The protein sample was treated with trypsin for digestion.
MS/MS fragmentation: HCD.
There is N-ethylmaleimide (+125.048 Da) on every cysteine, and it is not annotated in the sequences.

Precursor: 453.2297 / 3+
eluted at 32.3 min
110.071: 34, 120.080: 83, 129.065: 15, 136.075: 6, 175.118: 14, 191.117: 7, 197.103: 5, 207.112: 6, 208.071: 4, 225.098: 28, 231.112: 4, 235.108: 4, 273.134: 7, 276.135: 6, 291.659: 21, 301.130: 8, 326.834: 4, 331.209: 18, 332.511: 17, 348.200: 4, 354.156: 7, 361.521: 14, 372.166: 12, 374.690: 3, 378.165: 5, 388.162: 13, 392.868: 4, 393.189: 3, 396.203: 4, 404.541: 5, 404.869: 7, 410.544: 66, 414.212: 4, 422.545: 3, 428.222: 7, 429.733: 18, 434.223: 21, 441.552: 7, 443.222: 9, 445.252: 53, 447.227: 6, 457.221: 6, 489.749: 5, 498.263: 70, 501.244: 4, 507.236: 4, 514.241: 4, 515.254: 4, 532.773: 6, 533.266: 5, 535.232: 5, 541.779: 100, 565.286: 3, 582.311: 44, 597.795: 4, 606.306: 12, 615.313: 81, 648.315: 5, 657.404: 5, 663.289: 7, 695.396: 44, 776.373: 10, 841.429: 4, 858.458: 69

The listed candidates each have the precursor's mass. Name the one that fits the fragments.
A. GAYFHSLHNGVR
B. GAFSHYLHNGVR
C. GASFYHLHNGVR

Answer: B
Count the b and y ions that match: 13 for A, 18 for B and 14 for C.

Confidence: secure
Annotation: y9(2+) = 541.779; immonium F = 120.080; y10(2+) = 615.313; y8(2+) = 498.263; y7 = 858.458; y10(3+) = 410.544; y4 = 445.252; y5 = 582.311; y6 = 695.396; immonium H = 110.071; internal SH = 225.098; y5(2+) = 291.659; y11(3+) = 434.223; y7(2+) = 429.733; y3 = 331.209; b2 = 129.065; y9(3+) = 361.521; y1 = 175.118; internal SHY = 388.162; y10-18(2+) = 606.306; internal FSH = 372.166; b7 = 776.373; internal HY = 301.130; b6 = 663.289; y4-17 = 428.222; internal HY-28 = 273.134; internal FSH-18 = 354.156; b3 = 276.135; y9-18(2+) = 532.773; precursor-18(3+) = 447.227; immonium Y = 136.075; b8(2+) = 457.221; internal FS-28 = 207.112; internal SH-28 = 197.103; internal FSHY = 535.232; y8-17(2+) = 489.749; y9-17(2+) = 533.266; y6(2+) = 348.200; internal SHYL = 501.244; internal FS = 235.108; internal HYL = 414.212; b9(2+) = 514.241; y7-17 = 841.429; y5-17 = 565.286